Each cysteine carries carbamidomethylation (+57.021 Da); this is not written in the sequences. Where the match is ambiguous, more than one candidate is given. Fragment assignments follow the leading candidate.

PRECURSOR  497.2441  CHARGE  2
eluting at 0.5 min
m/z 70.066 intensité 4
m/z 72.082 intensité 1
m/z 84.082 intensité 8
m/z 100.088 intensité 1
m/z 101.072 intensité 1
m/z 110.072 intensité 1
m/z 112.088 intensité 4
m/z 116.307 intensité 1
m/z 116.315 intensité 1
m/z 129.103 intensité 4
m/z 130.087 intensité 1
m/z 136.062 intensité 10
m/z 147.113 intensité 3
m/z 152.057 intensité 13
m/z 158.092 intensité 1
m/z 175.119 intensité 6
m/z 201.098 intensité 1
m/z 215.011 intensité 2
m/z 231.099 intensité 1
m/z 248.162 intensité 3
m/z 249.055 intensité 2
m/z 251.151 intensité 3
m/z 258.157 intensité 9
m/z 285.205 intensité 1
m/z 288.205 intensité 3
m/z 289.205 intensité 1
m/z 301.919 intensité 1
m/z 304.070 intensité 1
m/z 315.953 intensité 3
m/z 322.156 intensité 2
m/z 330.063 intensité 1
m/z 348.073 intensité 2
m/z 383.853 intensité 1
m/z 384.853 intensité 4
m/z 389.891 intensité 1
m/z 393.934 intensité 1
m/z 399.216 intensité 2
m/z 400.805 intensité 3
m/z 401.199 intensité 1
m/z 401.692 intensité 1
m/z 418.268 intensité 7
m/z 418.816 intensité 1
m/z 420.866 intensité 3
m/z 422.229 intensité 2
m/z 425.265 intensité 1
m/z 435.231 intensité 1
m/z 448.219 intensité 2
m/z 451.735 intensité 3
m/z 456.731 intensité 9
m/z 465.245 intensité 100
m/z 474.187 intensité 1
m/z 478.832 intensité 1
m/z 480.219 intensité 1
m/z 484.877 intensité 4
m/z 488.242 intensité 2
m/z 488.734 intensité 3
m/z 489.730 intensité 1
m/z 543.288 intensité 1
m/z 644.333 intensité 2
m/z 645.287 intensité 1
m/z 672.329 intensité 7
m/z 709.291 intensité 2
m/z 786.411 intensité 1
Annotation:
  175.119 y1
  322.156 y2
  709.291 y5
  285.205 b2
  543.288 b4
  672.329 b5
  158.092 y1-NH3
  258.157 y2-CH4SO
  645.287 y5-CH4SO
  644.333 a5
  465.245 p-CH4SO++
  488.242 p-H2O++
  488.734 p-NH3++
  84.082 imm. K-NH3
  112.088 imm. R-NH3
Peptide: KREEEM[Oxidation]R - probable
Molecular formula: C38H68N14O15S; Theoretical neutral mass: 992.4709 Da; Intensity explained: 55%; Cleavages seen: 4 of 6; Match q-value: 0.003; Observed mass: 992.474 Da

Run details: Taxonomy: Homo sapiens. Recorded for this sample: time: 3 h; method: label-free. Proteins were proteolysed with trypsin. Fragmented using HCD.